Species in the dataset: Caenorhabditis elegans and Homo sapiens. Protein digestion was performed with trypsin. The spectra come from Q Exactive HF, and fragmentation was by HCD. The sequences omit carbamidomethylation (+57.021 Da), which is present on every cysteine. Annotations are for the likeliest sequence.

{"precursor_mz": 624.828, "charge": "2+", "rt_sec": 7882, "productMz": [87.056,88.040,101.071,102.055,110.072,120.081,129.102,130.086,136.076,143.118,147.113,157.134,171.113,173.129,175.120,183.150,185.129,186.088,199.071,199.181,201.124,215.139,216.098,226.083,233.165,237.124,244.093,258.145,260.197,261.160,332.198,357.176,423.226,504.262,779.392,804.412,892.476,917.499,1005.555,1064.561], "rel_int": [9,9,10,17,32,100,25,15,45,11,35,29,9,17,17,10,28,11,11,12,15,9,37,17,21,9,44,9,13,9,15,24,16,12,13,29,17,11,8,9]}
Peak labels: 87.06 a1+, 102.06 Imm-E, 120.08 Imm-F, 129.10 y1-H2O+, 130.09 y1-NH3+, 147.11 y1+, 216.10 a2+, 226.08 b2-H2O+, 233.17 int IF-CO, 244.09 b2+, 258.15 y2-H2O+, 261.16 int IF, 357.18 b3+, 423.23 y3+, 779.39 y6+, 892.48 y7+, 1005.56 y8+
Proposed peptide: NELLENIFEK
Conf.: 99%
PTMs: none
Formula: C56H89N13O19
Calculated mass: 1247.6398 Da
Neutral mass: 1247.641 Da
Residues whose order the peaks leave open: N1-E2, E5-I7, F8-E9
Likely also present: LAFLSNVEDLK [z=2] - 185.13 b2+, 260.20 y2+, 332.20 b3+, 504.26 y4+, 804.41 y7+, 917.50 y8+, 1064.56 y9+